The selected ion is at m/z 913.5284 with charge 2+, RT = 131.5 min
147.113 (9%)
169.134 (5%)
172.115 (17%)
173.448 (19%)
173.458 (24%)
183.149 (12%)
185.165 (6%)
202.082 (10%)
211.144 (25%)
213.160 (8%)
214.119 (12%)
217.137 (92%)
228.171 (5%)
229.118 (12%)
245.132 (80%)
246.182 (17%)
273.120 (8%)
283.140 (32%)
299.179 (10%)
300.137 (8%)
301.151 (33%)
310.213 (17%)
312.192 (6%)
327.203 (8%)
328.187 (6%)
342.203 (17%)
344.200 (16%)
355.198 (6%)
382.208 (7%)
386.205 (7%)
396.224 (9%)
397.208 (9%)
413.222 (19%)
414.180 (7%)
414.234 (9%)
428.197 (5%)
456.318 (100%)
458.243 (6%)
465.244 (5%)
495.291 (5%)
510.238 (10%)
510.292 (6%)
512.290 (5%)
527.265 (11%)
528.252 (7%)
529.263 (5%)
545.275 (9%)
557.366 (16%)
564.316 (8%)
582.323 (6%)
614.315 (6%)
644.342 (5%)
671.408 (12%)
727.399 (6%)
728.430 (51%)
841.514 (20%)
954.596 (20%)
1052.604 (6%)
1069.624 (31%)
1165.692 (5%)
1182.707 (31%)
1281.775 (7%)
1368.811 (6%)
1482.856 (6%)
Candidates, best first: {"MLVNSVIDLIGNTPLVK": "almost certain"}
Modified residues: none; Explained intensity: 79%; Cleavages seen: 14 of 16; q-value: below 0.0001
Peak assignments:
  456.318 y4
  217.137 a2
  245.132 b2
  728.430 y7
  301.151 int. VNS
  283.140 int. VNS-H2O
  1182.707 y11
  1069.624 y10
  211.144 int. PL
  954.596 y9
  841.514 y8
  342.203 int. IDL
  310.213 int. PLV
  246.182 y2
  557.366 y5
  344.200 b3
  671.408 y6
  214.119 int. VN
  229.118 int. ID
  183.149 int. PL-CO
  527.265 b5-H2O
  202.082 int. NS
  414.234 int. LVNS
  545.275 b5
  147.113 y1
  213.160 int. LV
  273.120 int. GNT
  327.203 int. LVN
  386.205 int. IGNT
  528.252 b5-NH3
  1281.775 y12
  328.187 int. VID
  1052.604 y10-NH3
  1368.811 y13
  185.165 int. LV-CO
  312.192 int. TPL
  458.243 b4
  1482.856 y14
  1165.692 y11-NH3
  228.171 y2-H2O
  644.342 b6

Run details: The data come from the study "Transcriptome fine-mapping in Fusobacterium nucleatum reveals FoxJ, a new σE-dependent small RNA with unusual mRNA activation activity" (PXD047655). Organism of origin: Fusobacterium nucleatum subsp. nucleatum ATCC 23726. The sample: strain: ATCC 23726; material: cells; genome: NZ_CP028109.1. The proteins underwent trypsin digestion. Acquisition details: instrument Orbitrap Fusion, fragmentation HCD.